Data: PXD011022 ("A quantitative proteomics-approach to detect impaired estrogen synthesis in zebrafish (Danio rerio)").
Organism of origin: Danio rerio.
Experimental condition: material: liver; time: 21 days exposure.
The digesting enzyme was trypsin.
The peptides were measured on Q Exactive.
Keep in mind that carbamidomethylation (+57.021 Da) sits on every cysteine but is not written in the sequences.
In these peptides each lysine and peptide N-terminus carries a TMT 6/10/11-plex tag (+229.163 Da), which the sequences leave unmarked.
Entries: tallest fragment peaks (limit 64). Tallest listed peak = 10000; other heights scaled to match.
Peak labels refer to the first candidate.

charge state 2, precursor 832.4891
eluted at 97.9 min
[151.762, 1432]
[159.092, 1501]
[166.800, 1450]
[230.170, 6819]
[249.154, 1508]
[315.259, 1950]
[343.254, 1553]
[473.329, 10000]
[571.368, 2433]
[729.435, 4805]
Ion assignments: 473.33 = y2+, 343.25 = b1+, 571.37 = b3+, 729.44 = b5+, 315.26 = a1+, 159.09 = Imm-W, 230.17 = tag ion
Rank 1: ILDASWYLPK
Confidence in the match: highly likely
Runners-up: none in contention
PTMs: only the fixed ones
Elemental formula: C75[13C]8H128N14[15N]2O19
Bonds covered: 4 of 9
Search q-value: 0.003
Species: Danio rerio
Neutral mass: 1662.964 Da